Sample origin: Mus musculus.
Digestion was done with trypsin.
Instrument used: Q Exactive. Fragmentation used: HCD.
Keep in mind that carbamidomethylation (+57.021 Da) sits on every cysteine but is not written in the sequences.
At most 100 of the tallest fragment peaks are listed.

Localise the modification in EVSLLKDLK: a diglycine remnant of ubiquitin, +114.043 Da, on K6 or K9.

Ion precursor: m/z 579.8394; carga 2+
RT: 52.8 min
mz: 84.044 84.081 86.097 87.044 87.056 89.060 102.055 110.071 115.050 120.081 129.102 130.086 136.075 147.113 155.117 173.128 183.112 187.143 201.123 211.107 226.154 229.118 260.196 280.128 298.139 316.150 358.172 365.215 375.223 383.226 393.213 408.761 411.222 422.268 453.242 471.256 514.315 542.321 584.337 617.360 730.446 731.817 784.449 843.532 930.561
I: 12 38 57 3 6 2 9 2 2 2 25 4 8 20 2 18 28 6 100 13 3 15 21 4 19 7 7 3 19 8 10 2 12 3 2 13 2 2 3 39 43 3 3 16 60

Looking at y1 at 147.113, y2 at 260.196 and y3 at 375.223, the match is with K6, not with K9. The modification is on K6: EVSLLK[GG]DLK.

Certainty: 99%
Matched peaks: 147.113 (y1) | 260.196 (y2) | 375.223 (y3) | 617.360 (y4) | 730.446 (y5) | 843.532 (y6) | 422.268 (y6²⁺) | 930.561 (y7) | 229.118 (b2) | 316.150 (b3) | 542.321 (b5) | 784.449 (b6) | 129.102 (y1-H2O) | 130.086 (y1-NH3) | 211.107 (b2-H2O) | 298.139 (b3-H2O) | 411.222 (b4-H2O) | 102.055 (a1) | 201.123 (a2) | 358.172 (int(K[GG]D)) | 471.256 (int(LK[GG]D)) | 584.337 (int(LLK[GG]D)) | 84.044 (imm(E-H2O)) | 84.081 (imm(K-NH3)) | 86.097 (imm(L/I))